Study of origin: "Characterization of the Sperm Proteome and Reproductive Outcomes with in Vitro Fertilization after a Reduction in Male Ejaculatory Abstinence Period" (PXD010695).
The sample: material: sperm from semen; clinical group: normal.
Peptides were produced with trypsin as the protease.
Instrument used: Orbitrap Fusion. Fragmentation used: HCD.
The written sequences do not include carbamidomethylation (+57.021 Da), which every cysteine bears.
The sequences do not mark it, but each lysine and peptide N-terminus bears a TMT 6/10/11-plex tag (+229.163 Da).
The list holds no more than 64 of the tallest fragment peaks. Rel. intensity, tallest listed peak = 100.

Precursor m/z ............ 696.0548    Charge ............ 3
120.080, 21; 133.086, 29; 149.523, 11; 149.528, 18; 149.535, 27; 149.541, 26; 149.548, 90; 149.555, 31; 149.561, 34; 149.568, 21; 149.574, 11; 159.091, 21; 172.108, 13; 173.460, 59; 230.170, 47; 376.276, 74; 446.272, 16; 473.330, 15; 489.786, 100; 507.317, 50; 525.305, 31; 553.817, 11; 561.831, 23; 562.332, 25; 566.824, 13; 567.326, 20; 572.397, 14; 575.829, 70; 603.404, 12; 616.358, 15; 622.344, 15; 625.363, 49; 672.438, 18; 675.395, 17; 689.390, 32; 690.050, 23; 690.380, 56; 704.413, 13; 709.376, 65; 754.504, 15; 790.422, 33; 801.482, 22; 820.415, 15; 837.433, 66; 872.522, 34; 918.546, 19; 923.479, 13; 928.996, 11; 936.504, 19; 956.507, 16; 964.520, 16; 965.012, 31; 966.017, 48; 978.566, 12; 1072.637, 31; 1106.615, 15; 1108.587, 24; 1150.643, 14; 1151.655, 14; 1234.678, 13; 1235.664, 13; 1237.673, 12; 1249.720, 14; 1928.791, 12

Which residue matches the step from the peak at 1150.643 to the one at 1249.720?
A residue mass of 99.068, that of valine (V), matches the observed gap of 99.077.

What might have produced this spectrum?
KFEDATVQSDMK
Match probability: 0.99

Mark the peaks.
{"immonium F": 120.08, "intact tag": 230.17, "y1": 376.28, "b4(2+)": 489.79, "y2": 507.32, "b5(2+)": 525.31, "b6-H2O(2+)": 566.82, "b6(2+)": 575.83, "b7-H2O(2+)": 616.36, "y3": 622.34, "b7(2+)": 625.36, "b8(2+)": 689.39, "precursor-H2O(3+)": 690.05, "precursor-NH3(3+)": 690.38, "y4": 709.38, "b10(2+)": 790.42, "y5-NH3": 820.42, "y5": 837.43, "y6": 936.50, "b4": 978.57, "y8": 1108.59, "b6": 1150.64, "b6 iso1": 1151.66, "b7": 1249.72}